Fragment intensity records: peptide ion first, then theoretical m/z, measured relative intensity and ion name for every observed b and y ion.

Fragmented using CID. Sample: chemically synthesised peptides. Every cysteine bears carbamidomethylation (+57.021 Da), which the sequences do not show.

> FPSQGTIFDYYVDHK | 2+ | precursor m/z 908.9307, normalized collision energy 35
284.172;29.0 [y2+]
332.160;4.7 [b3+]
399.199;13.4 [y3+]
460.219;12.3 [b4+]
470.214;1.7 [y7++]
498.267;13.9 [y4+]
517.241;4.9 [b5+]
600.290;8.9 [y9++]
618.288;7.1 [b6+]
661.330;30.7 [y5+]
679.325;10.4 [y11++]
731.372;22.8 [b7+]
743.354;18.9 [y12++]
786.870;92.2 [y13++]
824.394;98.7 [y6+]
835.396;98.9 [y14++]
835.878;98.9 [b14++]
878.441;15.7 [b8+]
939.421;37.8 [y7+]
993.468;76.8 [b9+]
1086.489;95.7 [y8+]
1156.531;12.5 [b10+]
1199.573;35.8 [y9+]
1300.621;19.8 [y10+]
1319.594;9.0 [b11+]
1357.642;56.1 [y11+]
1418.663;13.9 [b12+]
1485.701;5.5 [y12+]
1533.690;100.0 [b13+]
1572.733;23.0 [y13+]
1669.786;0.6 [y14+]
1670.749;7.4 [b14+]

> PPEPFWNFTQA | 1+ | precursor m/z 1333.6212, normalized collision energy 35
421.208;3.6 [b4+]
568.277;17.7 [b5+]
754.356;57.1 [b6+]
766.352;5.0 [y6+]
868.399;34.9 [b7+]
913.420;2.2 [y7+]
1010.473;100.0 [y8+]
1015.467;51.7 [b8+]
1116.515;20.2 [b9+]
1139.516;10.0 [y9+]
1236.568;24.0 [y10+]
1244.573;47.9 [b10+]

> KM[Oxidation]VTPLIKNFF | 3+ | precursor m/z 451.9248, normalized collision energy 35
138.572;0.1 [b2++]
166.086;18.4 [y1+]
188.107;0.1 [b3++]
238.631;3.0 [b4++]
276.138;2.0 [b2+]
287.157;34.6 [b5++]
313.155;4.7 [y2+]
334.692;24.1 [y5++]
343.699;16.7 [b6++]
375.206;2.3 [b3+]
391.234;4.3 [y6++]
400.241;13.5 [b7++]
427.198;1.9 [y3+]
439.760;13.6 [y7++]
464.288;4.7 [b8++]
476.254;23.7 [b4+]
490.284;1.2 [y8++]
521.310;5.1 [b9++]
555.293;41.1 [y4+]
573.307;22.2 [b5+]
594.844;100.0 [b10++]
613.336;1.5 [y10++]
668.377;71.7 [y5+]
686.391;36.3 [b6+]
781.461;3.9 [y6+]
799.475;10.6 [b7+]
878.513;1.4 [y7+]
927.570;0.6 [b8+]
979.561;0.1 [y8+]
1041.613;0.1 [b9+]